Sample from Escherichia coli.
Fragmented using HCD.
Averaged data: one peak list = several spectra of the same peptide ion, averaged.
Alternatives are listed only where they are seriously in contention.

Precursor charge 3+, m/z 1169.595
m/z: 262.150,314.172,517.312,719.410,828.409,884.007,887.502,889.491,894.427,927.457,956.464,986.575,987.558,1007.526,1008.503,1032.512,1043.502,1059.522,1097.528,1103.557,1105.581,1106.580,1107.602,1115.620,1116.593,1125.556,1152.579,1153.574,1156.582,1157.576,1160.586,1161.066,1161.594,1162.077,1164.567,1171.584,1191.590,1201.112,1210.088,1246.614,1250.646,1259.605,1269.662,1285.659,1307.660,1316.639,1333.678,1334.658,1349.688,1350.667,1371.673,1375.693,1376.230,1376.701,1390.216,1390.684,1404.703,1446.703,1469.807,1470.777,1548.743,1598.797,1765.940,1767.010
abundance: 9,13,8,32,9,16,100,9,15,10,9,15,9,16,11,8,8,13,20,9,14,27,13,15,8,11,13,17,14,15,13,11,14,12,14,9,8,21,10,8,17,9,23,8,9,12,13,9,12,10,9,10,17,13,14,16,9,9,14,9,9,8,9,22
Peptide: AEIVAGSEHIVPADAVIMAFGFRPHNMEWLAK, 90%
Molecular formula: C160H244N42O43S2
Matched intensity: 20%
Bonds covered: 9 of 31
From protein: Glutamate synthase [NADPH] small chain (gltD, P09832)
Residues: 380-411
Order not fixed by the main ion series: A1-I3, V4-E8, A13-D14, A15-R23, P24-E28, W29-K32
Identified fragments: 314.172 b3 | 517.312 y4 | 894.427 b9 | 1007.526 b10 | 1059.522 y18^2+ | 1106.580 b11 | 1125.556 y9 | 1152.579 y20^2+ | 1191.590 b23^2+ | 1201.112 y21^2+ | 1250.646 y22^2+ | 1371.673 b14-H2O | 1375.693 y24^2+